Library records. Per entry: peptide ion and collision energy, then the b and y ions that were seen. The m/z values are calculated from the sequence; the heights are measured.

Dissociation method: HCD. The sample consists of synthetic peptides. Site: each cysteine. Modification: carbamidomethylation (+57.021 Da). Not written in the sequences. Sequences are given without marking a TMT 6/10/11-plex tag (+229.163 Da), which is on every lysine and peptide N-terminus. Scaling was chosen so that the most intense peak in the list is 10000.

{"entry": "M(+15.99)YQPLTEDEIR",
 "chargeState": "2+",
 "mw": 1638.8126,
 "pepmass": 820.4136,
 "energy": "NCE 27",
 "productMz": [175.119, 288.203, 377.206, 417.246, 532.273, 540.269, 661.315, 668.328, 762.363, 765.380, 875.447, 878.464, 972.500, 979.512, 1100.558, 1108.555, 1223.582, 1263.622, 1352.624, 1465.708],
 "abundance": [4299, 10000, 3201, 7202, 2800, 1200, 600, 5200, 1100, 300, 400, 1300, 6499, 500, 1100, 700, 1500, 2600, 1400, 300],
 "annotation": ["y1", "y2", "b1", "y3", "y4", "b2", "y5", "b3", "y6", "b4", "y7", "b5", "y8", "b6", "y9", "b7", "b8", "y10", "b9", "b10"]}

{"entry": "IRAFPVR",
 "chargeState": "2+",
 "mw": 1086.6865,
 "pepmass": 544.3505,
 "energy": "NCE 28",
 "productMz": [175.119, 343.254, 359.234, 371.240, 373.227, 407.760, 457.295, 499.355, 518.309, 589.346, 717.461, 814.514, 913.582],
 "abundance": [10000, 700, 300, 600, 300, 1100, 900, 700, 400, 1100, 500, 300, 4199],
 "annotation": ["y1", "b1", "b4²⁺", "y3", "y6²⁺", "b5²⁺", "b6²⁺", "b2", "y4", "y5", "b4", "b5", "b6"]}

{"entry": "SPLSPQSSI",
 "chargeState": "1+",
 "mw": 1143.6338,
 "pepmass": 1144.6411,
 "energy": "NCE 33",
 "productMz": [317.202, 414.255, 527.339, 531.277, 614.371, 618.309, 828.446, 839.482, 926.514, 1013.547],
 "abundance": [4299, 200, 4299, 3601, 10000, 1300, 2600, 1700, 1400, 1000],
 "annotation": ["b1", "b2", "b3", "y5", "b4", "y6", "y8", "b6", "b7", "b8"]}

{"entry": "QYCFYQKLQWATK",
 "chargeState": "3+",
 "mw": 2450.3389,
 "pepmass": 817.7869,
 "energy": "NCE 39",
 "productMz": [120.081, 358.229, 376.276, 477.323, 521.292, 548.361, 666.924, 681.323, 730.953, 734.440, 738.889, 795.431, 828.391, 859.460, 862.498, 952.500, 966.034, 975.582, 988.019, 991.455, 1047.566, 1119.513, 1476.771],
 "abundance": [975, 6343, 10000, 3416, 2439, 5122, 975, 2683, 488, 4146, 4146, 2683, 2195, 3416, 2195, 732, 732, 1464, 732, 1464, 975, 1464, 975],
 "annotation": ["imm. F", "b1", "y1", "y2", "b2", "y3", "y7²⁺", "b3", "y8²⁺", "y4", "b7²⁺", "b8²⁺", "b4", "b9²⁺", "y5", "b10²⁺", "y11²⁺", "y6", "b11²⁺", "b5", "y12²⁺", "b6", "b7"]}

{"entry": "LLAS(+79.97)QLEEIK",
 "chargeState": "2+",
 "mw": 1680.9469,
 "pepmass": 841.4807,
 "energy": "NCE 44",
 "productMz": [343.254, 376.276, 456.338, 489.360, 527.375, 618.402, 747.445, 860.529],
 "abundance": [10000, 6099, 5000, 2700, 2100, 1200, 1300, 300],
 "annotation": ["b1", "y1", "b2", "y2", "b3", "y3", "y4", "y5"]}

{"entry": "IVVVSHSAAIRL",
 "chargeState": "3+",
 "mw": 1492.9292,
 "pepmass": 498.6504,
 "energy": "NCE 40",
 "productMz": [132.102, 288.203, 343.254, 384.230, 401.287, 432.779, 442.323, 472.324, 476.295, 541.391, 543.361, 547.332, 630.393, 640.460, 727.492, 767.452, 854.484, 953.553],
 "abundance": [380, 633, 4177, 633, 253, 253, 10000, 1266, 506, 9873, 3291, 380, 8354, 4810, 3545, 1393, 1393, 380],
 "annotation": ["y1", "y2", "b1", "y7²⁺", "y3", "b6²⁺", "b2", "y4", "b7²⁺", "b3", "y5", "b9²⁺", "y6", "b4", "b5", "y7", "y8", "y9"]}

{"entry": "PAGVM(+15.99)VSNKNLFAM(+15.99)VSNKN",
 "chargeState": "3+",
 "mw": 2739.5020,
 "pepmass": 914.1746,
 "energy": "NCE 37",
 "productMz": [398.260, 455.282, 490.319, 554.350, 604.362, 679.897, 691.394, 701.385, 736.918, 790.462, 793.460, 800.454, 866.995, 887.486, 902.513, 927.519, 937.497, 1008.535],
 "abundance": [6431, 5713, 4048, 5713, 3572, 714, 7383, 1190, 2620, 3096, 1904, 1190, 952, 10000, 1428, 1428, 1666, 714],
 "annotation": ["b2", "b3", "y2", "b4", "y3", "b9²⁺", "y4", "b5", "b10²⁺", "y5", "b11²⁺", "b6", "b12²⁺", "b7", "b13²⁺", "y12²⁺", "y6", "y7"]}

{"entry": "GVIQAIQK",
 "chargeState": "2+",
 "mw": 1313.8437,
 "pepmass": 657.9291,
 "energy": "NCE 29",
 "productMz": [287.192, 376.276, 386.260, 499.344, 504.334, 617.418, 627.403, 688.456, 698.440, 811.524, 816.514, 929.598, 939.582, 1028.667],
 "abundance": [2100, 6201, 9600, 7100, 7798, 5801, 7300, 7002, 6499, 7500, 10000, 8301, 4299, 2000],
 "annotation": ["b1", "y1", "b2", "b3", "y2", "y3", "b4", "y4", "b5", "b6", "y5", "y6", "b7", "y7"]}

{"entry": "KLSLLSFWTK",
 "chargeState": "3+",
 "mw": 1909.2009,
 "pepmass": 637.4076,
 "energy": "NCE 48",
 "productMz": [294.218, 350.760, 376.276, 394.276, 450.818, 477.323, 507.360, 550.876, 587.428, 663.403, 700.512, 787.544, 810.471, 897.503, 900.628, 1010.587, 1013.712, 1100.744],
 "abundance": [2800, 2800, 7300, 10000, 3999, 5200, 2000, 800, 2800, 2300, 1200, 2300, 600, 700, 1400, 200, 800, 500],
 "annotation": ["b1²⁺", "b2²⁺", "y1", "b3²⁺", "b4²⁺", "y2", "b5²⁺", "b6²⁺", "b1", "y3", "b2", "b3", "y4", "y5", "b4", "y6", "b5", "b6"]}

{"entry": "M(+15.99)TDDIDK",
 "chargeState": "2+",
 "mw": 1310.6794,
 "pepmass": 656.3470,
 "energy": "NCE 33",
 "productMz": [376.276, 377.206, 478.253, 491.303, 593.280, 604.387, 708.307, 719.414, 834.441, 935.488, 936.418],
 "abundance": [10000, 1500, 500, 900, 1500, 4199, 2100, 4299, 2000, 1600, 2100],
 "annotation": ["y1", "b1", "b2", "y2", "b3", "y3", "b4", "y4", "y5", "y6", "b6"]}

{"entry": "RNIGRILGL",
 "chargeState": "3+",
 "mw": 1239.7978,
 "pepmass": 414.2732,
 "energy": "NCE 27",
 "productMz": [132.102, 189.123, 193.639, 250.661, 302.207, 307.203, 335.714, 470.306, 526.848, 555.359, 571.393, 613.398, 628.414, 741.498, 855.541],
 "abundance": [7021, 10000, 4468, 6172, 851, 425, 425, 425, 425, 851, 425, 425, 3403, 1915, 1064],
 "annotation": ["y1", "y2", "b1²⁺", "b2²⁺", "y3", "b3²⁺", "b4²⁺", "b6²⁺", "b7²⁺", "b8²⁺", "y5", "b3", "y6", "y7", "y8"]}

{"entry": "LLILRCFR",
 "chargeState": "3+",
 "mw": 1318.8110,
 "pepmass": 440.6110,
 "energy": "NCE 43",
 "productMz": [175.119, 319.663, 322.187, 343.254, 376.205, 419.807, 432.747, 456.338, 482.218, 489.289, 569.422, 682.506],
 "abundance": [3899, 100, 1200, 10000, 300, 500, 200, 8101, 2200, 700, 1801, 300],
 "annotation": ["y1", "y4²⁺", "y2", "b1", "y5²⁺", "b5²⁺", "y6²⁺", "b2", "y3", "y7²⁺", "b3", "b4"]}